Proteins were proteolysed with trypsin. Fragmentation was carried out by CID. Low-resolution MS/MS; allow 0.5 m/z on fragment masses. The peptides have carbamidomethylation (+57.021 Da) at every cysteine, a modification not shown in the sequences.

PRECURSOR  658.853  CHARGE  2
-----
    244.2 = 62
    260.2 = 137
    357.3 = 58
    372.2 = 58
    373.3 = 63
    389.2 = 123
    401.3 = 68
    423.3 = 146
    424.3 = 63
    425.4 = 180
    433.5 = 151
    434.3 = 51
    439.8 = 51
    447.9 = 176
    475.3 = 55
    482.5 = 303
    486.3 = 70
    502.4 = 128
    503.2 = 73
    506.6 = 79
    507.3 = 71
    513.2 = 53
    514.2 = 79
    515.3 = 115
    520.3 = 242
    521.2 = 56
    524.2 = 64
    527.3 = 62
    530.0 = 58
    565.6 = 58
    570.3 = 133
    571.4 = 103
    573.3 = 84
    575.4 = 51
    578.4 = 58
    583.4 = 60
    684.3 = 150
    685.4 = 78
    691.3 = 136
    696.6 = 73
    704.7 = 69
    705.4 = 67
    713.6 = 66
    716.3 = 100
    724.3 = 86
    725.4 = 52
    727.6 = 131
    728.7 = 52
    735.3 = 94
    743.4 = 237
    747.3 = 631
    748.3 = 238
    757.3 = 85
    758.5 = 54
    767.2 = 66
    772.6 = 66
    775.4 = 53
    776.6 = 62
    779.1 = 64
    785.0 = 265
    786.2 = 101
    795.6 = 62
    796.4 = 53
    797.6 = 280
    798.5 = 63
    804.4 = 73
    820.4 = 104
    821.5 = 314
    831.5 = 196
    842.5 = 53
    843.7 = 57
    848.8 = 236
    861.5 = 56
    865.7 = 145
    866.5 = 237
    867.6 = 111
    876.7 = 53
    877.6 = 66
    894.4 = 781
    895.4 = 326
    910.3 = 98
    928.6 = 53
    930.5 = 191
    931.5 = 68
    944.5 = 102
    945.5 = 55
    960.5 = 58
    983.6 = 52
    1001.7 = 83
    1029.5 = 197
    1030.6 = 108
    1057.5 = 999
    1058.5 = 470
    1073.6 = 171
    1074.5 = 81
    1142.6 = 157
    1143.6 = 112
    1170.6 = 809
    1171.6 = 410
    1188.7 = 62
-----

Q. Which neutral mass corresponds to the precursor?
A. By the relation M = (m/z − 1.00728) × 2, M is 1315.691 Da.

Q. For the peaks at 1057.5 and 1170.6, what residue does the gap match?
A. The two peaks differ by 113.1; this matches leucine or isoleucine (L/I), residue mass 113.1.

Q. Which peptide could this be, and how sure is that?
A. SREFINFYLK (99%)

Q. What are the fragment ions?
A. 244.2 (b(2)), 260.2 (y(2)), 373.3 (b(3)), 423.3 (y(3)), 447.9 (b(7)^2), 520.3 (b(4)), 521.2 (b(4) isotope), 570.3 (y(4)), 684.3 (y(5)), 685.4 (y(5) isotope), 747.3 (b(6)), 748.3 (b(6) isotope), 894.4 (b(7)), 895.4 (b(7) isotope), 944.5 (y(7)), 945.5 (y(7) isotope), 1029.5 (a(8)), 1057.5 (b(8)), 1058.5 (b(8) isotope), 1073.6 (y(8)), 1074.5 (y(8) isotope), 1142.6 (a(9)), 1170.6 (b(9)), 1171.6 (b(9) isotope)

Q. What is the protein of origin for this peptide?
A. diguanylate cyclase (AZI86_16320, A0A150WHE4, Bdellovibrio bacteriovorus), residues 161 to 170; the same sequence is also encoded elsewhere (other genes: 3).

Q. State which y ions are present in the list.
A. y2, y3, y4, y5, y7 and y8.